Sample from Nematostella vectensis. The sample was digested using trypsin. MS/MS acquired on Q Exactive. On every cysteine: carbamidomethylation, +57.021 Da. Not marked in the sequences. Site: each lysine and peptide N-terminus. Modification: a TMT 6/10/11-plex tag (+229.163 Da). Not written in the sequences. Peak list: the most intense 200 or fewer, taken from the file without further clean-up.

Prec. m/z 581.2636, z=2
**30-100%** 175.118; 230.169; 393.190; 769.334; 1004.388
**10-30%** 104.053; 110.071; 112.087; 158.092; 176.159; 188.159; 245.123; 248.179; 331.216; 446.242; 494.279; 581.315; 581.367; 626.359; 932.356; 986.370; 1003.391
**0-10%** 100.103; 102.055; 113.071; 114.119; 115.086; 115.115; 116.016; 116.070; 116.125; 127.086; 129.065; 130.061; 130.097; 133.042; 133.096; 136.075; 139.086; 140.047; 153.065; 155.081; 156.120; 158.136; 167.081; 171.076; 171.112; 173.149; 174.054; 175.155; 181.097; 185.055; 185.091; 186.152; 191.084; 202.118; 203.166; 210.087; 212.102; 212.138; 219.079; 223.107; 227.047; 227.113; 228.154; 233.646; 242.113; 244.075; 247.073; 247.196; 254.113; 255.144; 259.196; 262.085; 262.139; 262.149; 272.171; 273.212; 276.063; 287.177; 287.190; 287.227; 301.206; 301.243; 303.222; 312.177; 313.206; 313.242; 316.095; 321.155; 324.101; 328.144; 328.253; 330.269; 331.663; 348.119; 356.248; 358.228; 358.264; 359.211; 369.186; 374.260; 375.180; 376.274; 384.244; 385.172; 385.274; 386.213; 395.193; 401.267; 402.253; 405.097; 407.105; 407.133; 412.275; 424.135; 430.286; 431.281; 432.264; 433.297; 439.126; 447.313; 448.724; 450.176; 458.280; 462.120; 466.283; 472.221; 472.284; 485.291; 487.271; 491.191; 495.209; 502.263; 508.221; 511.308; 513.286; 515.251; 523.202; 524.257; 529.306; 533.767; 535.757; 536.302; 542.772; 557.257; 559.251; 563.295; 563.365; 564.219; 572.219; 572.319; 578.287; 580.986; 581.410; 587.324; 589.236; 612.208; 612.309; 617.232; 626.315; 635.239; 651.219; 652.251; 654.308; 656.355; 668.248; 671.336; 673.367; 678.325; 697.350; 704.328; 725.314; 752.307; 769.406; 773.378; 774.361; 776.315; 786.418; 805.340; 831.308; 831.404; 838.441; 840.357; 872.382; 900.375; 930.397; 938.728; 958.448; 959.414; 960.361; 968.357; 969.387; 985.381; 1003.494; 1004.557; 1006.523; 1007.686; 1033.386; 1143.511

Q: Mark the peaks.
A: y1 +R = 175.118 | y2 +S = 262.149 | y3 +M = 393.190 | y4 +D = 508.221 | y5 +C = 668.248 | y6 +Y = 831.308 | b1 +T = 331.216 | b2 +Y = 494.279 | b3 +C = 654.308 | b4 +D = 769.334 | b5 +M = 900.375 | y1-NH3 = 158.092 | y2-NH3 = 245.123 | y3-H2O = 375.180 | y4-NH3 = 491.191 | y5-NH3 = 651.219 | b6-H2O = 969.387 | a1 = 303.222 | a2 = 466.283 | a3 = 626.315 | a5 = 872.382 | internal-CDM = 407.105 | internal-YCD = 439.126 | imm M = 104.053 | imm R-NH3 = 112.087 | imm C(cam) = 133.042 | imm Y = 136.075 | intact tag = 230.169

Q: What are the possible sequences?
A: TYCDMSR, 99%

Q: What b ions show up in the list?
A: b1, b2, b3, b4 and b5.